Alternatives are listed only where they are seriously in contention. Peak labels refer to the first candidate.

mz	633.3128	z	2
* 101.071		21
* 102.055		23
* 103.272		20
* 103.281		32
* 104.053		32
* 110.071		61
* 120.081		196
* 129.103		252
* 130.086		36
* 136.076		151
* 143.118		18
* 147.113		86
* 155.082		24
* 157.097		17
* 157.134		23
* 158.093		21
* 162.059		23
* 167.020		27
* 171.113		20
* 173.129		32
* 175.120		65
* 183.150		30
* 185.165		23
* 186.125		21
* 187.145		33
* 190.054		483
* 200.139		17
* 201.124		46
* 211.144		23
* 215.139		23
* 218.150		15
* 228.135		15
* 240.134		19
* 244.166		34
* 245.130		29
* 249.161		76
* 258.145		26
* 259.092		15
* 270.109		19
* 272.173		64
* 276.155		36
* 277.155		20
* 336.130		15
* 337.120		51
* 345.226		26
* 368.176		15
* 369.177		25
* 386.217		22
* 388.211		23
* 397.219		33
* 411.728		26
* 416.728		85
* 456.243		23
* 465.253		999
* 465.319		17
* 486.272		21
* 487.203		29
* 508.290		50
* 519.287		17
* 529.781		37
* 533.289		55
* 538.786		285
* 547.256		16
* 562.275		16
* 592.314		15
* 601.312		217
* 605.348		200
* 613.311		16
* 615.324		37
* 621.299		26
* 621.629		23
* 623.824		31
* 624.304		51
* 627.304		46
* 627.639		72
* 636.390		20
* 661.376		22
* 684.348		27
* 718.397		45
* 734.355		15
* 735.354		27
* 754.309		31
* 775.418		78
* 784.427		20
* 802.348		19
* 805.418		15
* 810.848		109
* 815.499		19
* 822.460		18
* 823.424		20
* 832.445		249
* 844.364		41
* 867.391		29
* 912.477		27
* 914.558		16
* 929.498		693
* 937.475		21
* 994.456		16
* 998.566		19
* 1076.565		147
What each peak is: 175.120 (y1) | 272.173 (y2) | 386.217 (y3) | 533.289 (y4) | 661.376 (y5) | 718.397 (y6) | 775.418 (y7) | 388.211 (y7^2+) | 832.445 (y8) | 416.728 (y8^2+) | 929.498 (y9) | 465.253 (y9^2+) | 1076.565 (y10) | 538.786 (y10^2+) | 190.054 (b1) | 337.120 (b2) | 994.456 (b9) | 158.093 (y1-17) | 912.477 (y9-17) | 162.059 (a1) | 601.312 (precursor-64^2+) | 624.304 (precursor-18^2+) | 155.082 (internal-PG) | 186.125 (internal-GK) | 245.130 (internal-FP) | 397.219 (internal-PGGGK) | 104.053 (imm(M)) | 120.081 (imm(F))
Top hit: [+42.0106]-M[+15.9949]FPGGGKFNPR
Estimated confidence: 0.99
Molecular formula: C57H84N16O15S
Error: +6.9 ppm
Explained intensity: 61%
Bond coverage: 10 of 10
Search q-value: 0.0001
Source protein: Nascent polypeptide-associated complex protein (nac, Q6M0I0)
Taxon: Methanococcus maripaludis
Neutral mass: 1264.611 Da
Residues the ladder does not order: none

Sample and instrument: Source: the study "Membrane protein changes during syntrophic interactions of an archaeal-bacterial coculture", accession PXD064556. The study covers Nitratidesulfovibrio vulgaris str. Hildenborough and Methanococcus maripaludis S2. Sample conditions: treatment: monoculture; material: whole cells; medium: CCMA medium, anaerobic, 37 °C; time: stationary phase. Protease used: trypsin. Measured on Orbitrap Exploris 480 (HCD).